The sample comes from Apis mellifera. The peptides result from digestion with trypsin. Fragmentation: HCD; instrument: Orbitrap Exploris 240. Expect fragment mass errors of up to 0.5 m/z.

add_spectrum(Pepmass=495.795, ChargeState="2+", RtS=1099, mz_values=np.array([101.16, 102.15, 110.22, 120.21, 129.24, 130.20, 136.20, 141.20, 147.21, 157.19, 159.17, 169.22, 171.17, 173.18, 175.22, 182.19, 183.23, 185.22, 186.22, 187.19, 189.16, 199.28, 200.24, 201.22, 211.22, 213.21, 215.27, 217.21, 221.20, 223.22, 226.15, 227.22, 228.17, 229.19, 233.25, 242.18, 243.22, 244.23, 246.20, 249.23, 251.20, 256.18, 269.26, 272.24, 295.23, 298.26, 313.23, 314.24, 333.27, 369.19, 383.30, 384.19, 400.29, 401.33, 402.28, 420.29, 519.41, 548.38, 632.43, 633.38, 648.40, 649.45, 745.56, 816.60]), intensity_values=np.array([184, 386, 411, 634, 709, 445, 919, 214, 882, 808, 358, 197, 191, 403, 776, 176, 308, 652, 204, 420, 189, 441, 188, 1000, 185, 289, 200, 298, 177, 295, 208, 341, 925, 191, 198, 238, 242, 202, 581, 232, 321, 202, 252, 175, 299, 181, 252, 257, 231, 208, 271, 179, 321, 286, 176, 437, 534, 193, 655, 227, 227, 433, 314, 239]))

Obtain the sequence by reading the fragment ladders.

The precursor appears at m/z 495.795 with charge 2+; its neutral mass is 989.575 Da.

Take water plus a proton (19.018) as the start and read the y series from the C-terminus:
y? 333.27: +314.25 = possibly K/Q + W (order not shown)
y? 420.29: +87.02 = S
y? 519.41: +99.12 = V
y? 632.43: +113.02 = L/I
y? 745.56: +113.13 = L/I
y? 816.60: +71.04 = A
From the last y ion to the whole peptide (MH+): 173.98 = possibly A + C, or S + S (order not shown)

Result: [173.98 Da]ALLVS[314.25 Da], incomplete where a mass is shown. Each L may be isoleucine.

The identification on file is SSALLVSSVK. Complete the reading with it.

SS weighs 174.064, for the gap of 173.98.
SVK weighs 314.195, for the gap of 314.25.
Calculated mass 989.576 Da; observed 989.575 Da.

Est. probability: 0.99
Peak annotations:
mz,ion
333.27,y3
420.29,y4
519.41,y5
632.43,y6
745.56,y7
816.60,y8
175.22,b2
129.24,y1-H2O
157.19,b2-H2O
147.21,y1 or a2
228.17,b3-H2O or y2-H2O
246.20,b3 or y2
633.38,y6 isotope